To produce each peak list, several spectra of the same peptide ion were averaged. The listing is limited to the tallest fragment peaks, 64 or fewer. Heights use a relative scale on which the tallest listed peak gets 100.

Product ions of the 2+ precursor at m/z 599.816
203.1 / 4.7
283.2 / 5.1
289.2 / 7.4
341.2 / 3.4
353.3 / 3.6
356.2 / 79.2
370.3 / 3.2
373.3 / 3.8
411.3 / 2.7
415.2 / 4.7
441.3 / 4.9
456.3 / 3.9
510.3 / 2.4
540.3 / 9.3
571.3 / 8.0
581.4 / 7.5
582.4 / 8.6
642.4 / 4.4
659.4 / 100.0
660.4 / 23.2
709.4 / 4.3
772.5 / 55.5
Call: E(-18.01)IMALADLANR (90%)
PTMs: cyclisation to pyroglutamate on E1
Monoisotopic mass: 1197.6176 Da
Share of listed intensity explained: 84%
Backbone bonds with an ion: 4 of 10
Protein: Methionine--tRNA ligase (metG, P00959)
Order taken from the database: E1-M3, A6-A9, N10-R11
Fragment matches:
659.4  y6
356.2  b3
772.5  y7
660.4  y6 13C
540.3  b5
571.3  y5-NH3
289.2  y2
642.4  y6-NH3
709.4  b7-NH3
456.3  y4-NH3

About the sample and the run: Sample: Escherichia coli. How were the ions fragmented? By HCD. Fragment m/z values are accurate only to about 0.5.